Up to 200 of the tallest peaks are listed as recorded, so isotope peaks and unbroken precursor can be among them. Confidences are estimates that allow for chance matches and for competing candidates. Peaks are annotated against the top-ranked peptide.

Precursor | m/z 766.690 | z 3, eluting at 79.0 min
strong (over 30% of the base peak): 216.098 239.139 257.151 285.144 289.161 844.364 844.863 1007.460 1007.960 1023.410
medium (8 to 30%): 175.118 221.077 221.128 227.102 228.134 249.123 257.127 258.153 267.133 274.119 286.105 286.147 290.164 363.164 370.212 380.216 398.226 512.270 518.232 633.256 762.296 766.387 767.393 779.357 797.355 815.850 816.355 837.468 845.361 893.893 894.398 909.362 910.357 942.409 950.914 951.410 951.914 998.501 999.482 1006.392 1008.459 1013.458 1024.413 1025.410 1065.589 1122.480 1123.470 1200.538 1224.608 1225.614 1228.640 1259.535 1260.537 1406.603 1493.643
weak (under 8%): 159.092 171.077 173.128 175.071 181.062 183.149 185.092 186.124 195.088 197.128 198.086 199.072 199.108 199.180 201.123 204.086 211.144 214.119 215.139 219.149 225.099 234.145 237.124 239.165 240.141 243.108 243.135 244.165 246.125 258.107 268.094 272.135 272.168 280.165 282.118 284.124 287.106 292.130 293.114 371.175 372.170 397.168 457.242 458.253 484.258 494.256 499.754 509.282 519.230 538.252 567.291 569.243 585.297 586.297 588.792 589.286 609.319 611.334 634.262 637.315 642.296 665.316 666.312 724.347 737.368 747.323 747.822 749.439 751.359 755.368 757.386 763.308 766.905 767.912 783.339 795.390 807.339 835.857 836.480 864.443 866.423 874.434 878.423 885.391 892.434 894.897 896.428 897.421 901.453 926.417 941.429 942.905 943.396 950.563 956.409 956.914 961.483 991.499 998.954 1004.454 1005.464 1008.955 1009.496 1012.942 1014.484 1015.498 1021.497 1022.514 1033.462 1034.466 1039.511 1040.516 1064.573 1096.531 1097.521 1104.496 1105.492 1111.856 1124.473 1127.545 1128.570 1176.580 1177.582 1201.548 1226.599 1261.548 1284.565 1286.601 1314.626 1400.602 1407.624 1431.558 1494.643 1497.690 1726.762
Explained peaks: 175.118 is y1+ +R, 289.161 is y2+ +N, 518.232 is y4+ +ND, 633.256 is y5+ +D, 762.296 is y6+ +E, 909.362 is y7+ +F, 1023.410 is y8+ +N, 1122.480 is y9+ +V, 1259.535 is y10+ +H, 1406.603 is y11+ +F, 1493.643 is y12+ +S, 747.323 is y12++, 815.850 is y13++ +H, 844.364 is y14++ +G, 893.893 is y15++ +V, 950.914 is y16++ +N, 1007.460 is y17++ +I, 285.144 is b2+ +(ac)-EI, 398.226 is b3+ +I, 512.270 is b4+ +N, 611.334 is b5+ +V, 1039.511 is b9+, 1176.580 is b10+ +H, 588.792 is b10++, 1005.464 is b17++, 272.135 is y2-NH3+, 1006.392 is y8-NH3+, 807.339 is y13-NH3++, 835.857 is y14-NH3++, 885.391 is y15-NH3++, 942.409 is y16-NH3++, 998.954 is y17-NH3++, 267.133 is b2-H2O+, 380.216 is b3-H2O+, 494.256 is b4-H2O+, 874.434 is b8-H2O+, 1021.497 is b9-H2O+, 257.151 is a2+, 186.124 is int. NV-CO, 195.088 is int. GH, 214.119 is int. NV, 225.099 is int. HS, 228.134 is int. IN, 282.118 is int. GHS, 258.153 is a2+ isotope, 286.147 is b2+ isotope, 290.164 is y2+ isotope, 634.262 is y5+ isotope, 747.822 is y12++ isotope, 816.355 is y13++ isotope, 844.863 is y14++ isotope, 845.361 is y14++ 2nd isotope, 894.398 is y15++ isotope, 894.897 is y15++ 2nd isotope, 942.905 is y16-NH3++ isotope, 951.410 is y16++ isotope, 951.914 is y16++ 2nd isotope, 1007.960 is y17++ isotope, 1008.459 is y17++ 2nd isotope, 1008.955 is y17++ 3rd isotope, 1024.413 is y8+ isotope, 1025.410 is y8+ 2nd isotope, 1040.516 is b9+ isotope, 1177.582 is b10+ isotope, 1260.537 is y10+ isotope, 1261.548 is y10+ 2nd isotope, 1494.643 is y12+ isotope
Match: (ac)-EIINVGHSFHVNFEDNDNR
Reliability: 0.65

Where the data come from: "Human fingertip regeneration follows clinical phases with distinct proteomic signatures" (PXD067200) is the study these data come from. The specimen is from Homo sapiens. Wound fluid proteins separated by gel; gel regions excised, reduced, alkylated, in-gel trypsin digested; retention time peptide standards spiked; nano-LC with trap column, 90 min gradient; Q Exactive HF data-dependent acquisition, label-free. The sample: material: wound fluid; clinical group: fingertip amputation wound; treatment: silicone finger cap. Protein digestion was performed with trypsin. The instrument used was Q Exactive HF.